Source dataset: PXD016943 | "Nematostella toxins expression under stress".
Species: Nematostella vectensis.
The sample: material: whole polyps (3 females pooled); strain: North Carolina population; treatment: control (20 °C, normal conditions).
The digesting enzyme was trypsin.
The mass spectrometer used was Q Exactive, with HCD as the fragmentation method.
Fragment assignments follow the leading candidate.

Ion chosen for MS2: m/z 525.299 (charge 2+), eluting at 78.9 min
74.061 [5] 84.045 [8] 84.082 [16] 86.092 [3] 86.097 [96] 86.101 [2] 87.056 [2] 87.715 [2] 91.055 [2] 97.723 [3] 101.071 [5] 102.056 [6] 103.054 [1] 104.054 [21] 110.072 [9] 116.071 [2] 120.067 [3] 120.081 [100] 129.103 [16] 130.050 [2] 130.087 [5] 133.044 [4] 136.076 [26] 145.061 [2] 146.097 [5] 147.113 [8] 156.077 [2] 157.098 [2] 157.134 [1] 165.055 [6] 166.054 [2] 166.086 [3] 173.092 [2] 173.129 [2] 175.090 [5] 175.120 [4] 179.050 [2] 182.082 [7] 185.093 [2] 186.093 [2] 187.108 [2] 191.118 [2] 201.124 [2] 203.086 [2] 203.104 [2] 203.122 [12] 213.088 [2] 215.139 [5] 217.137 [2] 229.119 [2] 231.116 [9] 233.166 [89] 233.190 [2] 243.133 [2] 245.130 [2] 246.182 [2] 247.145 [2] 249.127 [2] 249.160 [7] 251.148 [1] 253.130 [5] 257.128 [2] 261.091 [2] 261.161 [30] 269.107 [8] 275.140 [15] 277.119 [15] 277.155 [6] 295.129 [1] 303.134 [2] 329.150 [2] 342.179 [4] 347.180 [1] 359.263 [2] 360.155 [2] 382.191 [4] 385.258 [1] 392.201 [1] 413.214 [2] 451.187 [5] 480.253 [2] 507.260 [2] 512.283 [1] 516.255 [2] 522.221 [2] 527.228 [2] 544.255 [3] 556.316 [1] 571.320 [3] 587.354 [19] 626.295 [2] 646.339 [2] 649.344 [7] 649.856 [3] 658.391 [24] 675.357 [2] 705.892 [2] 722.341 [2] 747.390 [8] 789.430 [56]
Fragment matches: 147.11 -> y1 | 246.18 -> y2 | 359.26 -> y3 | 587.35 -> y6 | 658.39 -> y7 | 789.43 -> y8 | 261.16 -> b2 | 392.20 -> b3 | 129.10 -> y1-H2O | 130.09 -> y1-NH3 | 233.17 -> a2 | 175.09 -> int(MA-CO) | 203.09 -> int(MA) | 217.14 -> int(IM-CO) | 245.13 -> int(IM) | 342.18 -> int(GGNL) | 84.08 -> Imm-K-NH3 | 86.10 -> Imm-L/I | 87.06 -> Imm-N | 104.05 -> Imm-M | 120.08 -> Imm-F
Candidate peptides:
1. FIMAGGNLVK | 95%
Molecular formula: C48H80N12O12S; Bonds covered: 6 of 9; Neutral mass: 1048.583 Da